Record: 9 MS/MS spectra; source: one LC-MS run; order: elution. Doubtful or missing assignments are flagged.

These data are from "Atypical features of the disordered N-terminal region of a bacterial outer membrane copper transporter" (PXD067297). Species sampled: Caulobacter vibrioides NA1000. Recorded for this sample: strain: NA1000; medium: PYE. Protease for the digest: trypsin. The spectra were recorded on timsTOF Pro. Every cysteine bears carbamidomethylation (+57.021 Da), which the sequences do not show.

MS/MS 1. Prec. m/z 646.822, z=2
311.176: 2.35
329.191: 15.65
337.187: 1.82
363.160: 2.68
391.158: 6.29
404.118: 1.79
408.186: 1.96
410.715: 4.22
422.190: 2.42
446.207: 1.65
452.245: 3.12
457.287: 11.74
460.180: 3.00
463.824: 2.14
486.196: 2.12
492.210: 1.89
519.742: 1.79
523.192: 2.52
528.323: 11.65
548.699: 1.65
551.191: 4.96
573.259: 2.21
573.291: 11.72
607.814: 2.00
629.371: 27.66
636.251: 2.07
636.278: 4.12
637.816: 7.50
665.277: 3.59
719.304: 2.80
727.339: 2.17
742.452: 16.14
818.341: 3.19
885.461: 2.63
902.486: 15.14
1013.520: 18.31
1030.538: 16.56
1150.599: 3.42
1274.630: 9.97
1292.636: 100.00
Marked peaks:
329.191  y3
457.287  y4
528.323  y5
629.371  y6
742.452  y7
902.486  y8
1030.538  y9
573.291  y10++
391.158  b3
551.191  b4
885.461  y8-NH3
1013.520  y9-NH3
818.341  b7-H2O
363.160  a3
523.192  a4
637.816  prec-H2O++
1292.636  prec
446.207  internal-CLTA
Putative peptide: FDQCLTAKPGR
Assignment confidence: firm

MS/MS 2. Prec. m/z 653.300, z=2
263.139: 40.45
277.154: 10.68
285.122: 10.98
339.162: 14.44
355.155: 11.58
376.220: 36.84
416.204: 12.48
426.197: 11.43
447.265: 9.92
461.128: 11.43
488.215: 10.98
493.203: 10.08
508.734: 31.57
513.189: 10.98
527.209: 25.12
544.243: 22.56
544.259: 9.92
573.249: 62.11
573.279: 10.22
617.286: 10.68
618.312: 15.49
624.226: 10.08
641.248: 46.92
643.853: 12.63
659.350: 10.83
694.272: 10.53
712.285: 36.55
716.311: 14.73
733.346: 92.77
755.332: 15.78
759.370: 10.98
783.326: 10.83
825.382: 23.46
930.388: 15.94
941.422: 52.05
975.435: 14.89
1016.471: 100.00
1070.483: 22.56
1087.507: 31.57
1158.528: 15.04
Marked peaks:
573.249  y6
930.388  y10
263.139  b2
376.220  b3
447.265  b4
733.346  b7
1016.471  b10
1087.507  b11
1158.528  b12
716.311  b7-NH3
941.422  b9-H2O
1070.483  b11-NH3
277.154  internal-YL
426.197  internal-PEGAA
Putative peptide: VYLANGDPEGAAE
Assignment confidence: firm

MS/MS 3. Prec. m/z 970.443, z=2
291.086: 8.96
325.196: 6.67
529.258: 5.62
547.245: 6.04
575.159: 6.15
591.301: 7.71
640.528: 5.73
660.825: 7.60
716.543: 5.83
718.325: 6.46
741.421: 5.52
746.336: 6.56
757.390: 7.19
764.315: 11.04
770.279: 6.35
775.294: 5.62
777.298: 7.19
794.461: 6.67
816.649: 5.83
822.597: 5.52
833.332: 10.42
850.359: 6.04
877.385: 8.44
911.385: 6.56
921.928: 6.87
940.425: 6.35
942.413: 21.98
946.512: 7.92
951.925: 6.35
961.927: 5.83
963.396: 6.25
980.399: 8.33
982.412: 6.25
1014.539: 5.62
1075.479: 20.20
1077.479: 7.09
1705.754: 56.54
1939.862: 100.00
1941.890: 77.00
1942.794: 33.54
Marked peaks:
877.385  y8
1075.479  y10
1705.754  y16
547.245  b5
718.325  b7
961.927  prec-NH3++
1939.862  prec
Putative peptide: YAPQSNGFPTATDPCSAR
Assignment confidence: tentative

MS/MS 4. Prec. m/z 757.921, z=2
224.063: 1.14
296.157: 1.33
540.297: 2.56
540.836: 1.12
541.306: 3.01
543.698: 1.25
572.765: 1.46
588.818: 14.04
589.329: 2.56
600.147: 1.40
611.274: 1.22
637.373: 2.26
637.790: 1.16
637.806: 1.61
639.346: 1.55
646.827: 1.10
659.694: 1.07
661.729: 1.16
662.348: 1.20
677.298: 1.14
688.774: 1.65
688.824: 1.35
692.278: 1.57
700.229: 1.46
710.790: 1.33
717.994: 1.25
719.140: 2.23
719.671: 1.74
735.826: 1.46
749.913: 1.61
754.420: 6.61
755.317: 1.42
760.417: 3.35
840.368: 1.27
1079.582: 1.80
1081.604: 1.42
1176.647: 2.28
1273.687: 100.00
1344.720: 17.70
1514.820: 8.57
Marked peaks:
754.420  y7
1079.582  y10
540.297  y10++
1176.647  y11
588.818  y11++
1273.687  y12
1344.720  y13
662.348  b7
639.346  y6-H2O
1514.820  prec
Putative peptide: AVAPPPEVPANPSIR
Assignment confidence: good

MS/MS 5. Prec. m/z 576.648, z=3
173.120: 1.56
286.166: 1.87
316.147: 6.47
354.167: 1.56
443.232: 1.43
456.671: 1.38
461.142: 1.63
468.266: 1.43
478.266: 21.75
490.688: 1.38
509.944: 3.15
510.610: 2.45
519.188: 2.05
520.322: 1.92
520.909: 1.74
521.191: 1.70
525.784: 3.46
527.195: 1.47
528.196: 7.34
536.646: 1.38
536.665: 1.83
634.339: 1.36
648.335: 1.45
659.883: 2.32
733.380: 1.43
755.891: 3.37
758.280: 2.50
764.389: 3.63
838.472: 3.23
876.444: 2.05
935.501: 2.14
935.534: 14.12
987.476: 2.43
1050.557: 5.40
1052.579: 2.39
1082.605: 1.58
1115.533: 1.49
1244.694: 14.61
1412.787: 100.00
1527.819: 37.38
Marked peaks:
478.266  y4
876.444  y8
1244.694  y11
1412.787  y13
1527.819  y14
509.944  y14+++
316.147  b3
755.891  y14-NH3++
Putative peptide: SLDPAIVRPVSDPFSK
Assignment confidence: fair

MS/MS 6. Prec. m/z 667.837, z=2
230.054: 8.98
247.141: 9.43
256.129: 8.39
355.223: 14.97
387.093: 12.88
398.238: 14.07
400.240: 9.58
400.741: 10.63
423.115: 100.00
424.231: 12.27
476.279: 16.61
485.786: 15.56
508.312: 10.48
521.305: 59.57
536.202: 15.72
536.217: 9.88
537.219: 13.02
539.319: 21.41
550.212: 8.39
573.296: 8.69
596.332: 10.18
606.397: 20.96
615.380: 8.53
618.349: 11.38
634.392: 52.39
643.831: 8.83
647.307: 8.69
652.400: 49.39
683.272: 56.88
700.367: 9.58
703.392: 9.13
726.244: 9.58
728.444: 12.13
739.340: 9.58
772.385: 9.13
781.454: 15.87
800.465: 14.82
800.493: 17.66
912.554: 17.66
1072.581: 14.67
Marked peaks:
423.115  y3
536.202  y4
683.272  y5
652.400  b7
912.554  b9
1072.581  b10
634.392  b7-H2O
781.454  b8-H2O
247.141  internal-VF
256.129  internal-GPT
536.217  internal-FICD
Putative peptide: LIAGPTVFICDE
Assignment confidence: fair

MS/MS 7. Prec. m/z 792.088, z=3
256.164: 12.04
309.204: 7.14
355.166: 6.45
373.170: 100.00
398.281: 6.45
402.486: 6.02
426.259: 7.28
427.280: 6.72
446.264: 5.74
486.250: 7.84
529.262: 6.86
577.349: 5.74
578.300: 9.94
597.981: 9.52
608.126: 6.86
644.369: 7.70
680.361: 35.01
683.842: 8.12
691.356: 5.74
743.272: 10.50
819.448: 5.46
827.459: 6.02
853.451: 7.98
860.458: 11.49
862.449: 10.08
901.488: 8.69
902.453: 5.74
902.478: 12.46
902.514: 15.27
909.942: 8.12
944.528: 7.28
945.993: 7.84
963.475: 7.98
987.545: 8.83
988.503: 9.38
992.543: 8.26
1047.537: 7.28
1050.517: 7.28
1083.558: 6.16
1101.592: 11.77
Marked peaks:
373.170  y4
486.250  y5
680.361  y7
256.164  b3
860.458  b9
988.503  b11
1101.592  b12
355.166  y4-H2O
992.543  b21-H2O++
Putative peptide: AIAAVADTFGALPARPGDPPLPGAE
Assignment confidence: good

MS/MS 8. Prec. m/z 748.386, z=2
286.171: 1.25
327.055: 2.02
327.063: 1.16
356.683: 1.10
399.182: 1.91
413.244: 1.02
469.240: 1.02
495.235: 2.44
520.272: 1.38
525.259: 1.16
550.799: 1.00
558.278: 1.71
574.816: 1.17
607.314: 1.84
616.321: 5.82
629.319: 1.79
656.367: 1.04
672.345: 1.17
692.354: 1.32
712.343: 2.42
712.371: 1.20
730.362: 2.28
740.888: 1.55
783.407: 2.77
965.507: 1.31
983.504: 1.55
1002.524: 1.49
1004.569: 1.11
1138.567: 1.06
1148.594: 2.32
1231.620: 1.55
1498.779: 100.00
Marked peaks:
495.235  y4
286.171  b3
558.278  b6
629.319  b7
730.362  b8
469.240  b5-H2O
712.343  b8-H2O
983.504  b11-H2O
1231.620  b13-H2O
Putative peptide: ALTSNAATASIFTLD
Assignment confidence: good

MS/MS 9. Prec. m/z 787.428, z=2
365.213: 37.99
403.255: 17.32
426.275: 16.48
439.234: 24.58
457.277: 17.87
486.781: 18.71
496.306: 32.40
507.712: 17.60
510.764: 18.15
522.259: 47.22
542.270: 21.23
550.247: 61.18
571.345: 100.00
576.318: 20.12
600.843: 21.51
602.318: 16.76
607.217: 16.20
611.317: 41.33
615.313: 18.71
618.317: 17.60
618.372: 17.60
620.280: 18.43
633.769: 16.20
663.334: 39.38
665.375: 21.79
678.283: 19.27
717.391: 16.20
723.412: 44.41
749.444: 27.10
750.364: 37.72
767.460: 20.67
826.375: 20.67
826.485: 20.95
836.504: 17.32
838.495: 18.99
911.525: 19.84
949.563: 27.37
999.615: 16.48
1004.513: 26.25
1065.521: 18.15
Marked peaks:
403.255  y4
571.345  y6
767.460  y8
911.525  y10
550.247  b5
663.334  b6
750.364  b7
749.444  y8-H2O
522.259  a5
Putative peptide: AYTDVLSGPVPATLLG
Assignment confidence: good